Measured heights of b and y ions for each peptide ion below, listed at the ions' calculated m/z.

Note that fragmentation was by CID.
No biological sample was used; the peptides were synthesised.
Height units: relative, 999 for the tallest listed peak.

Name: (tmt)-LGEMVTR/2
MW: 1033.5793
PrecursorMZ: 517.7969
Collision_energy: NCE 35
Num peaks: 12
175.119 320 y1
276.167 50 y2
343.254 280 b1
375.235 50 y3
400.276 110 b2
506.276 729 y4
529.318 809 b3
635.318 60 y5
660.359 829 b4
692.340 699 y6
759.427 999 b5
860.475 609 b6

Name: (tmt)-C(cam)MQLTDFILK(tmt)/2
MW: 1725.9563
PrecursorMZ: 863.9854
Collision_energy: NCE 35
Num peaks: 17
376.276 370 y1
390.201 190 b1
489.360 370 y2
521.241 140 b2
602.444 150 y3
603.868 30 y8^2+
649.300 410 b3
749.512 999 y4
762.384 290 b4
965.587 320 y6
978.459 959 b6
1078.671 200 y7
1125.527 250 b7
1206.729 110 y8
1238.611 300 b8
1337.770 160 y9
1351.695 250 b9

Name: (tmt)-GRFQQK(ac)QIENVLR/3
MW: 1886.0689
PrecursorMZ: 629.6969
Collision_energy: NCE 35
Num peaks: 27
222.150 20 b2^2+
287.192 20 b1
288.203 30 y2
359.714 40 b4^2+
387.271 30 y3
423.743 40 b5^2+
443.293 20 b2
501.314 280 y4
508.796 110 b6^2+
521.306 10 y8^2+
572.825 280 b7^2+
585.336 10 y9^2+
590.361 40 b3
693.888 500 b9^2+
718.420 20 b4
722.899 20 y11^2+
743.441 220 y6
750.910 999 b10^2+
800.444 659 b11^2+
846.478 140 b5
856.986 230 b12^2+
871.500 150 y7
1016.584 20 b6
1041.605 50 y8
1144.642 10 b7
1169.664 20 y9
1257.727 20 b8

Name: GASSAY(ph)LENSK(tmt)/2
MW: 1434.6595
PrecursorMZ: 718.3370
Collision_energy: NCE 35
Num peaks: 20
216.098 40 b3
374.167 90 b5
376.276 659 y1
463.308 639 y2
531.757 100 y6^2+
567.276 70 y7^2+
577.351 869 y3
610.792 310 y8^2+
617.197 290 b6
654.308 669 y9^2+
689.826 150 y10^2+
706.393 669 y4
730.281 150 b7
819.477 999 y5
859.323 400 b8
973.366 290 b9
1060.398 300 b10
1062.507 609 y6
1133.544 150 y7
1220.576 10 y8

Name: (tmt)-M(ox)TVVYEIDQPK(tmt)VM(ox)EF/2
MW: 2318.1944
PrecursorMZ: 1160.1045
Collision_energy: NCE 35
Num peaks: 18
577.322 222 b3
676.390 333 b4
839.453 222 b5
889.992 111 b11^2+
939.526 444 b12^2+
968.496 333 b6
995.543 777 y6
1013.044 222 b13^2+
1077.565 444 b14^2+
1081.580 333 b7
1123.602 777 y7
1196.607 999 b8
1238.629 333 y8
1324.666 444 b9
1351.713 222 y9
1480.755 222 y10
1643.819 333 y11
1742.887 222 y12

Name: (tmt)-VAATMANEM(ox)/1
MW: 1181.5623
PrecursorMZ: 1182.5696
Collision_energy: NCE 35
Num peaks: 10
400.276 80 b2
471.313 130 b3
572.361 220 b4
703.401 330 b5
712.264 10 y6
774.438 460 b6
783.301 10 y7
854.338 40 y8
888.481 340 b7
1017.524 999 b8

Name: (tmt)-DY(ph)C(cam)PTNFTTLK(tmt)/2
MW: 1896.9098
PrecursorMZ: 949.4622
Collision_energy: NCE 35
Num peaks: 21
345.197 270 b1
376.276 869 y1
489.360 370 y2
588.227 220 b2
590.407 480 y3
655.852 70 y9^2+
691.455 559 y4
748.257 529 b3
777.367 80 y10^2+
838.524 440 y5
845.310 70 b4
952.567 50 y6
1053.614 100 y7
1060.401 440 b6
1150.667 999 y8
1207.469 410 b7
1308.517 60 b8
1310.698 260 y9
1409.565 30 b9
1522.649 150 b10
1553.727 210 y10

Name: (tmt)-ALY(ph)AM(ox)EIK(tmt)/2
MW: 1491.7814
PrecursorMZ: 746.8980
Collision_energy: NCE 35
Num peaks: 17
301.207 539 b1
376.276 999 y1
414.291 310 b2
418.741 10 y5^2+
489.360 749 y2
540.256 20 y6^2+
596.798 40 y7^2+
618.402 270 y3
657.321 360 b3
728.358 490 b4
765.438 110 y4
836.475 210 y5
875.394 140 b5
1004.436 430 b6
1079.505 190 y6
1117.520 589 b7
1192.589 410 y7

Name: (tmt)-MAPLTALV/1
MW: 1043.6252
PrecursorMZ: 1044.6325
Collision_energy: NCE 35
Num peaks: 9
361.211 110 b1
432.248 310 b2
529.301 30 b3
613.392 100 y6
642.385 220 b4
684.429 60 y7
743.432 360 b5
814.469 719 b6
927.553 999 b7

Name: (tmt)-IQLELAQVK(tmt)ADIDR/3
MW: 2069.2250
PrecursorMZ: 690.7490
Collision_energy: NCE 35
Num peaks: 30
290.146 20 y2
343.254 120 b1
403.230 390 y3
471.313 140 b2
473.780 290 y6^2+
518.257 40 y4
523.314 30 y7^2+
584.397 80 b3
587.343 30 y8^2+
589.294 40 y5
622.862 60 y9^2+
679.404 120 y10^2+
713.440 250 b4
741.476 210 b9^2+
743.925 70 y11^2+
776.995 100 b10^2+
800.467 140 y12^2+
826.524 170 b5
834.508 999 b11^2+
864.496 250 y13^2+
891.050 70 b12^2+
897.561 80 b6
946.552 60 y6
948.564 939 b13^2+
1025.619 50 b7
1045.620 20 y7
1124.688 30 b8
1173.679 20 y8
1244.716 10 y9
1357.800 20 y10

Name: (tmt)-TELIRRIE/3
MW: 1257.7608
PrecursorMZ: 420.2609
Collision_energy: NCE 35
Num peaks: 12
148.060 18 y1
261.145 18 y2
287.177 18 y4^2+
331.218 36 b1
343.719 18 y5^2+
400.261 999 y6^2+
460.260 500 b2
464.782 18 y7^2+
499.819 125 b6^2+
556.361 214 b7^2+
573.347 250 y4
686.429 18 b4

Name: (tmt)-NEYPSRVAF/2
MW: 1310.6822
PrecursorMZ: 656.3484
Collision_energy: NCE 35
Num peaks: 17
237.123 50 y2
336.192 10 y3
344.213 270 b1
473.256 889 b2
488.756 979 b6^2+
492.293 40 y4
538.290 300 b7^2+
573.809 500 b8^2+
579.325 40 y5
636.319 999 b3
676.378 460 y6
733.372 30 b4
820.404 120 b5
839.441 919 y7
968.484 200 y8
976.505 20 b6
1075.573 10 b7